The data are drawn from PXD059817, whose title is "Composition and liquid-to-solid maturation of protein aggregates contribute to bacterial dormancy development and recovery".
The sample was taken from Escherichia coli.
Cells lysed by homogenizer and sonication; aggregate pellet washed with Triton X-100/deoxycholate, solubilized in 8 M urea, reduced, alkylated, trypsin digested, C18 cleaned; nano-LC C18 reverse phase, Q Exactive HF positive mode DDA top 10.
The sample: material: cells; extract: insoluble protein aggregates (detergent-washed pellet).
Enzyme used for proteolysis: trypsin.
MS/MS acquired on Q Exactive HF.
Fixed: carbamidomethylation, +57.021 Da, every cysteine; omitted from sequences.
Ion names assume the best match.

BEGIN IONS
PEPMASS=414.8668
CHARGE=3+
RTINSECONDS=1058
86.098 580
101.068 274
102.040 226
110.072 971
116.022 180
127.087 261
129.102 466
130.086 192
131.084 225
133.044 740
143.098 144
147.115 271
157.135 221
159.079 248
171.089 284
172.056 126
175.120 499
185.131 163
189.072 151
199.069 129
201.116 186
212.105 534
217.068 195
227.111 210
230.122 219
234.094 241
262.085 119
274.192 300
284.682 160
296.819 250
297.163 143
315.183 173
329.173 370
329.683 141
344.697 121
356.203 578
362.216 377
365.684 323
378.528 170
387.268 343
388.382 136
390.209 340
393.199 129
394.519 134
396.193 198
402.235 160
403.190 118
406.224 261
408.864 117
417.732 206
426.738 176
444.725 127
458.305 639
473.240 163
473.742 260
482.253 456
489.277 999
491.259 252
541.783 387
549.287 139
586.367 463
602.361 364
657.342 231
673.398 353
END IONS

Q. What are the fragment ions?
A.
86.098,immonium L/I
110.072,immonium H
133.044,a1
175.120,y1
262.085,b2
362.216,y6^2+
387.268,y3
408.864,precursor-H2O^3+
417.732,y7-H2O^2+
426.738,y7^2+
458.305,y4
482.253,y8-H2O^2+
491.259,y8^2+
541.783,y9^2+
586.367,y5

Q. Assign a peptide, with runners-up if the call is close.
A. CTEEHQAIVR
Match probability: 99%

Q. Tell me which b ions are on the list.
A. b2.